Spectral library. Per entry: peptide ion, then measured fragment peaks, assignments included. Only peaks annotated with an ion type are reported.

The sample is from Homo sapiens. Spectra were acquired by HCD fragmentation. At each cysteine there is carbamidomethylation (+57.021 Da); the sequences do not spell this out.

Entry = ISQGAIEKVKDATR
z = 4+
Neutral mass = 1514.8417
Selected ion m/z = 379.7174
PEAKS
129.066 / 36 internal GA, 173.128 / 98 a2
175.119 / 79 y1, 201.123 / 43 b2
216.098 / 230 internal SQ, 240.134 / 147 internal EK-H2O
242.149 / 87 internal GAI, 258.144 / 67 internal EK
273.119 / 86 internal SQG, 347.204 / 202 y3
371.192 / 61 internal GAIE, 409.248 / 201 y7²⁺
462.229 / 310 y4, 464.762 / 138 y8-H2O²⁺
473.768 / 339 y8²⁺, 530.311 / 250 y9²⁺
565.828 / 117 y10²⁺, 590.324 / 346 y5
594.339 / 1000 y11²⁺, 649.855 / 304 y12-NH3²⁺
689.393 / 384 y6, 817.489 / 168 y7
946.531 / 186 y8
Reliability: near certain, 99%

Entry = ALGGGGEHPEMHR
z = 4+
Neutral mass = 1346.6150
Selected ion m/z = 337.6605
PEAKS
110.071 / 475 immonium H, 115.050 / 244 internal GG
157.134 / 582 a2, 175.119 / 278 y1
185.128 / 64 b2, 267.107 / 75 internal EH
312.177 / 64 y2, 324.129 / 77 internal GEH
331.484 / 41 y8³⁺, 335.159 / 256 y5²⁺
350.492 / 308 y9³⁺, 381.149 / 96 internal GGEH
394.684 / 76 y6-H2O²⁺, 403.691 / 106 y6²⁺
443.217 / 99 y3, 496.721 / 351 y8²⁺
525.237 / 456 y9²⁺, 572.262 / 101 y4
582.254 / 98 y11²⁺, 669.313 / 1000 y5
Reliability: near certain, 99%